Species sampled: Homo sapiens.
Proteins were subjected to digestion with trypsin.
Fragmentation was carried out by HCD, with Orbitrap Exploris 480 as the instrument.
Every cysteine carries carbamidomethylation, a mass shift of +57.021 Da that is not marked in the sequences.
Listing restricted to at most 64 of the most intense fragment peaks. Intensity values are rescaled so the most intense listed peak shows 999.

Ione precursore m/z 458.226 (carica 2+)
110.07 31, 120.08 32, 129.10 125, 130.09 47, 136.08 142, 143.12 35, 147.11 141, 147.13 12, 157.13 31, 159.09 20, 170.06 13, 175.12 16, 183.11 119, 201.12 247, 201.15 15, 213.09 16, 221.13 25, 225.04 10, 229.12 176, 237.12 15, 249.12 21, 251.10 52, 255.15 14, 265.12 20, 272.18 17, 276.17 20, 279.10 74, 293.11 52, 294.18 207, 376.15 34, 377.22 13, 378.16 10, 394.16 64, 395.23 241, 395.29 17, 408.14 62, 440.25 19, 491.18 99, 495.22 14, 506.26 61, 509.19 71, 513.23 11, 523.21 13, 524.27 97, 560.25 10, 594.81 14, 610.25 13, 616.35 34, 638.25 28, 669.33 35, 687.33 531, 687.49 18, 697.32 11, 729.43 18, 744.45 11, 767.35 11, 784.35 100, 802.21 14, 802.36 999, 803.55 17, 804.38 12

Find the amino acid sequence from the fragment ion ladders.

Neutral mass 914.437 Da (precursor m/z 458.226, 2+).

The y ions, taken from the C-terminus, build up from water plus a proton (19.018):
y1 147.11: +128.09 = K
y2 294.18: +147.07 = F
y3 395.23: +101.05 = T
y4 524.27: +129.04 = E
y5 687.33: +163.06 = Y
y6 802.36: +115.03 = D
From the end of the y ladder to the whole peptide (MH+): 113.08 = L/I

IDYETFK, calculated mass 914.439 Da, is the peptide that was matched. Caveat: nothing in these steps tells L from I.

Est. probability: 99%
Fragment ions:
  120.08 Imm-F
  129.10 y1-H2O
  130.09 y1-NH3
  136.08 Imm-Y
  147.11 y1
  201.12 a2
  221.13 int(TF-CO)
  229.12 b2
  249.12 int(TF)
  251.10 int(DY-CO)
  265.12 int(YE-CO)
  276.17 y2-H2O
  279.10 int(DY)
  293.11 int(YE)
  294.18 y2
  376.15 int(YET-H2O)
  377.22 y3-H2O
  394.16 int(YET)
  395.23 y3
  408.14 int(DYE)
  506.26 y4-H2O
  509.19 int(DYET)
  524.27 y4
  669.33 y5-H2O
  687.33 y5
  784.35 y6-H2O
  802.36 y6